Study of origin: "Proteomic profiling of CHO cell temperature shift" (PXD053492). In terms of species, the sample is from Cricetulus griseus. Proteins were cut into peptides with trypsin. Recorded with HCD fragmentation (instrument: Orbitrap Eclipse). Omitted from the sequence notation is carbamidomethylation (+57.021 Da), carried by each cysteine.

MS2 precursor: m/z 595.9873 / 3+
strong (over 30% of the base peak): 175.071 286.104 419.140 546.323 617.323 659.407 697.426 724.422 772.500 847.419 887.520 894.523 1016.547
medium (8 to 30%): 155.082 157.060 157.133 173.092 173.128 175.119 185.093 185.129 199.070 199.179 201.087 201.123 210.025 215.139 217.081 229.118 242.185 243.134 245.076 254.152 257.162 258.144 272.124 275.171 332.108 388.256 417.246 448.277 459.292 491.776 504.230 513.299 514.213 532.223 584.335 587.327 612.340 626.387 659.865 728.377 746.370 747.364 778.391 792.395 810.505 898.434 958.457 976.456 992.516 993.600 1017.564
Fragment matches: y1 = 175.119, y3 = 417.246, y5 = 617.323, y6 = 746.370, y7 = 847.419, y8 = 976.456, b2 = 242.185, b5 = 513.299, b6 = 626.387, b7 = 697.426, b8 = 810.505, y8-H2O = 958.457, y13-H2O(2+) = 728.377, internal-AEA = 272.124
Rank 1: LKAEALAIETEAELER, 0.99
Modifications: none; Calculated mass: 1784.9520 Da; Error: -6.7 ppm; Backbone bonds with an ion: 10 of 15; Measured neutral mass: 1784.940 Da
Apparently also in the isolation window: SSEDLLSALQK [z=2] - b2 = 175.071, y2 = 275.171, y3 = 388.256, b4 = 419.140, y4 = 459.292, b5 = 532.223, y5 = 546.323, y6 = 659.407, y8 = 887.520